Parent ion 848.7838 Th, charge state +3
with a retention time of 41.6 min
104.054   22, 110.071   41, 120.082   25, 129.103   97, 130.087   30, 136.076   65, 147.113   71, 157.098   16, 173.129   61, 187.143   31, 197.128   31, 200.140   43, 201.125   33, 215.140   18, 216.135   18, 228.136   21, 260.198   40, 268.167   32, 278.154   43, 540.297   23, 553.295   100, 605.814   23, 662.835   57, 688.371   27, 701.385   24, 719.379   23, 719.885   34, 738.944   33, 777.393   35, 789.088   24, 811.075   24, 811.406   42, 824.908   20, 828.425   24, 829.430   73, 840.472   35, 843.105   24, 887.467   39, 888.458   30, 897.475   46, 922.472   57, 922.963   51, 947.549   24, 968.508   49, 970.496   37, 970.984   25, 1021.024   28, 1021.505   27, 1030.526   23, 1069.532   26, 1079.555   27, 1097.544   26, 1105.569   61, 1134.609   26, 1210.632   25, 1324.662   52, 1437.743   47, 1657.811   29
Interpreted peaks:
147.113: y1
278.154: y2
897.475: y7
968.508: y8
1105.569: y9
553.295: y9++
829.430: y15++
922.472: y16++
215.140: b2
701.385: b7
887.467: b8
970.496: b18++
1021.024: b19++
129.103: y1-H2O
130.087: y1-NH3
1021.505: y18-NH3++
197.128: b2-H2O
268.167: b3-H2O
187.143: a2
843.105: precursor-NH3+++
216.135: internal SK
104.054: Imm-M
110.071: Imm-H
136.076: Imm-Y
Candidate sequences:
#1 LTAEASKWPADGLVHAYETLLMK (strong)
Modified residues: none
Calculated monoisotopic mass: 2543.3094 Da
Precursor error: +7.9 ppm
Intensity explained: 50%
Cleavages seen: 10 of 22
Protein: DUF1722 domain-containing protein (C3Y92_13615, A0A4P6HME1)
Measured neutral mass: 2543.330 Da
Order not fixed by the main ion series: L1-T2, A3-K7, P9-V14, Y17-E18

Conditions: The sample: material: cells; genotype: wild type; treatment: electron donor: ethanol; dose: 20 mM; medium: sulfate basal medium with cobalt and vitamin B12; time: mid-exponential phase. Protease used: trypsin. The instrument was Orbitrap Exploris 480, and the fragmentation method was HCD.